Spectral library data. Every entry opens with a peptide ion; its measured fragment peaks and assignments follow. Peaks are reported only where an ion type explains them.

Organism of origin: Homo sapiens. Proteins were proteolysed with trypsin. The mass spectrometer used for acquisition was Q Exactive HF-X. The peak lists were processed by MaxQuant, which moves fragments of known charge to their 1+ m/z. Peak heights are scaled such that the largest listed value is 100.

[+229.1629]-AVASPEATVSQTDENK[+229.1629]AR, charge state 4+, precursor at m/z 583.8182
101.07 = 5 "immonium Q", 102.05 = 4 "immonium E", 112.09 = 4 "immonium R-NH3", 155.08 = 3 "int. AT-H2O",
158.09 = 4 "y1-NH3", 173.09 = 3 "int. AT", 173.13 = 8 "int. TV-CO", 175.12 = 35 "y1",
199.11 = 10 "int. PE-CO", 201.12 = 4 "int. TV", 216.10 = 4 "int. SQ", 227.10 = 18 "int. PE",
230.17 = 37 "whole tag", 273.21 = 3 "a1", 298.14 = 5 "int. PEA", 301.21 = 11 "b1",
400.28 = 17 "b2", 471.31 = 32 "b3", 481.27 = 3 "y6 2+", 530.35 = 8 "a4",
540.33 = 28 "b4-H2O", 558.35 = 78 "b4", 637.39 = 5 "b5-H2O", 717.46 = 5 "y4",
756.45 = 3 "a6", 784.44 = 19 "b6", 846.50 = 27 "y5", 855.48 = 6 "b7",
938.52 = 7 "b8-H2O", 1062.57 = 17 "y7", 1173.61 = 6 "y8-NH3", 1190.63 = 8 "y8",
1259.65 = 6 "y9-H2O", 1277.66 = 100 "y9", 1376.73 = 32 "y10", 1477.78 = 24 "y11",
1530.80 = 8 "y12-H2O", 1548.82 = 26 "y12", 1659.85 = 8 "y13-H2O", 1677.86 = 8 "y13"
Match confidence: high

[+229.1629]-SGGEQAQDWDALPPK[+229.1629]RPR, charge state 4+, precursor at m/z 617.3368
101.07 = 27 "immonium Q", 159.09 = 36 "immonium W", 175.12 = 39 "y1", 230.17 = 74 "whole tag",
431.24 = 30 "b3", 532.29 = 12 "a4", 560.29 = 76 "b4", 660.35 = 11 "a5",
688.35 = 52 "b5", 759.38 = 21 "b6", 962.61 = 25 "y6-NH3", 979.64 = 100 "y6",
1002.47 = 18 "b8", 1092.72 = 11 "y7", 1163.76 = 88 "y8", 1278.78 = 32 "y9",
1447.84 = 27 "y10-NH3", 1464.86 = 70 "y10", 1562.87 = 18 "y11-NH3", 1579.89 = 43 "y11",
1690.93 = 30 "y12-NH3", 1778.98 = 23 "y13"
Match confidence: high

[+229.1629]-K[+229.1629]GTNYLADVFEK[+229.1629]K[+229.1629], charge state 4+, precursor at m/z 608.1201
102.05 = 2 "immonium E", 120.08 = 8 "immonium F", 136.08 = 5 "immonium Y", 230.17 = 22 "whole tag",
294.22 = 1 "b1 2+", 376.28 = 14 "y1", 559.43 = 2 "a1", 603.87 = 5 "b7 2+",
644.45 = 1 "b2", 717.50 = 3 "a3", 733.53 = 4 "y2", 745.50 = 2 "b3",
831.55 = 4 "a4", 859.54 = 12 "b4", 862.58 = 3 "y3", 994.61 = 17 "a5",
1009.64 = 6 "y4", 1022.60 = 18 "b5", 1108.71 = 15 "y5", 1135.69 = 10 "b6",
1223.74 = 5 "y6", 1294.78 = 12 "y7", 1321.75 = 29 "b8", 1407.87 = 4 "y8",
1420.82 = 6 "b9", 1567.89 = 1 "b10", 1570.92 = 2 "y9", 1696.93 = 2 "b11",
2054.19 = 1 "b12", 2429.46 = 100 "precursor"
Match confidence: high